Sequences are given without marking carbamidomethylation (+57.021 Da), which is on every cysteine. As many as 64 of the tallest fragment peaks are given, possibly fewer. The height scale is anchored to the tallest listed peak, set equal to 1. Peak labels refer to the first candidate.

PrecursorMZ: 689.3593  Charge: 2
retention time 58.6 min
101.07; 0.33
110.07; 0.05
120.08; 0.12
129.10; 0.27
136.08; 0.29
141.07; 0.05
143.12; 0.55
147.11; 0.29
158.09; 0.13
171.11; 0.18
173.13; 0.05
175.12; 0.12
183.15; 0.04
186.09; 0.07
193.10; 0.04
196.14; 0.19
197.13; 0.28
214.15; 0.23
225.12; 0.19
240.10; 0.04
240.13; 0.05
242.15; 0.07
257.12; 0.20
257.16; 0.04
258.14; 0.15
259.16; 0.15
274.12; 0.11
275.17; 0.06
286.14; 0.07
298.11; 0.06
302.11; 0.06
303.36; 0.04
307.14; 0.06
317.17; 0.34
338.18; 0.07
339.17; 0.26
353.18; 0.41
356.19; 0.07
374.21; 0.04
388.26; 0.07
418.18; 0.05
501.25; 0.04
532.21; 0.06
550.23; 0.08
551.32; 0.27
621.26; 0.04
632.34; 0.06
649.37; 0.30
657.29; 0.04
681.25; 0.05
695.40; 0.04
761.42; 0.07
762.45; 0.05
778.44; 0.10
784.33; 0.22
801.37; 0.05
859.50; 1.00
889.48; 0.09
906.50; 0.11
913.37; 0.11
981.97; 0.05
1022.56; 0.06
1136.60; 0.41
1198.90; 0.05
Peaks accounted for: 147.11 is y1 +K, 275.17 is y2 +Q, 388.26 is y3 +L, 551.32 is y4 +Y, 778.44 is y6 +QV, 906.50 is y7 +Q, 171.11 is b2 +GI, 286.14 is b3 +D, 129.10 is y1-H2O, 257.16 is y2-H2O, 761.42 is y6-NH3, 889.48 is y7-NH3, 143.12 is a2, 258.14 is a3, 356.19 is QQV internal, 101.07 is immonium Q, 136.08 is immonium Y
Putative peptide: GIDWQQVYLQK
Conf.: 0.99
Mods: none | Chemical formula: C64H96N16O18 | Calculated monoisotopic mass: 1376.7089 Da | Bond coverage: 8 of 10 | Measured neutral mass: 1376.704 Da

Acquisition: Organism of origin: Schistosoma mansoni. The sample: material: esophageal fragment of adult worm; time: adult, 45 days after mouse infection. Digestion: trypsin. The data come from Q Exactive HF.